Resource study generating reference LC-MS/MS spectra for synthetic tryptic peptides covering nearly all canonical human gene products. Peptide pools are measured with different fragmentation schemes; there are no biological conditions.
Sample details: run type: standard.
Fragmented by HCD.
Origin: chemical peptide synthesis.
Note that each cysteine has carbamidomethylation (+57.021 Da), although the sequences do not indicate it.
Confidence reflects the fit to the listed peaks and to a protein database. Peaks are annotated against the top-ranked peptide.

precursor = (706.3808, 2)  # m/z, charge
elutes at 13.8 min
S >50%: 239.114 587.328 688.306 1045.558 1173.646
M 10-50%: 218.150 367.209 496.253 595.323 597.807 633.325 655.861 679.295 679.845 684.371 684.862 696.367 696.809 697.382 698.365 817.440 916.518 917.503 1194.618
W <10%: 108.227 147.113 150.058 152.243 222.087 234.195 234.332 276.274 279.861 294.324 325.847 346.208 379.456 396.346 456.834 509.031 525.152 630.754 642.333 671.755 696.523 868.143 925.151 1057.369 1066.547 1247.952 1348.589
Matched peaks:
ion	m/z
y1 +K	147.11
y2 +A	218.15
y3 +Q	346.21
y7	817.44
y8 +V	916.52
y9 +E	1045.56
y10 +K	1173.65
y10++	587.33
y11++ +H	655.86
b2 +TH	239.11
b3 +K	367.21
b4 +E	496.25
b5 +V	595.32
b6 +T	696.37
b9 +EQL	1066.55
b10 +Q	1194.62
b10++	597.81
b11++ +A	633.33
parent-H2O++	697.38
Call: THKEVTEQLQAK, probability 0.99
Theoretical neutral mass: 1410.7467 Da; Mass error: +0.3 ppm; Precursor neutral mass: 1410.747 Da